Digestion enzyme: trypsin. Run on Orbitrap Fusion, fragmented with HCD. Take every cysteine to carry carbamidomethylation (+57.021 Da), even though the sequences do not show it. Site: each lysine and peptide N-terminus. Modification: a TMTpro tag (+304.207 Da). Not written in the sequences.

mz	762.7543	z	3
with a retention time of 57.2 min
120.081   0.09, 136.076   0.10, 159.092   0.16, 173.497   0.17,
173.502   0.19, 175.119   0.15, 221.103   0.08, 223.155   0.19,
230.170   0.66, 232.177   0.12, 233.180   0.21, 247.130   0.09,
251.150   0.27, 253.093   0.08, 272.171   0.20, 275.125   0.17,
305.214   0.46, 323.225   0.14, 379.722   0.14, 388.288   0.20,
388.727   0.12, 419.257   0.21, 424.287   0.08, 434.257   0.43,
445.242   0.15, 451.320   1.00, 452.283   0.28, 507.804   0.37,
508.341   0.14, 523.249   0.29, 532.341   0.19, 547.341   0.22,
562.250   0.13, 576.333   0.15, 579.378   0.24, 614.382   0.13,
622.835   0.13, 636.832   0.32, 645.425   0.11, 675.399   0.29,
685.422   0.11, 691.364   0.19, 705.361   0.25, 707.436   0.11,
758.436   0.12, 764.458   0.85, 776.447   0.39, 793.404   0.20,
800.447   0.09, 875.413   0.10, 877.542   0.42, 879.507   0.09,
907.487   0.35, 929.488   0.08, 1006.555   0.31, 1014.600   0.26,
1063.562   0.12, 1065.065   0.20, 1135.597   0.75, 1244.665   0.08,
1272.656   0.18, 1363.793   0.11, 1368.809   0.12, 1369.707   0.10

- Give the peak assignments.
  int(HL-CO) 223.155
int(HH-CO) 247.130
int(HL) 251.150
int(HH) 275.125
cleaved tag 305.214
b1 434.257
y1 451.320
y6 2+ 507.804
b2 547.341
y7 2+ 576.333
y2 579.378
b8 2+ 636.832
b3 675.399
b9 2+ 705.361
y3 707.436
b4-H2O 758.436
y4 764.458
b4 776.447
y5 877.542
b5 907.487
b6 1006.555
y6 1014.600
b7 1135.597
a8 1244.665
b8 1272.656

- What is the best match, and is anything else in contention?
  ELQTMVEHHLGQQK
Certainty: 99%

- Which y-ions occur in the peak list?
  y1, y2, y3, y4, y5, y6 and y7.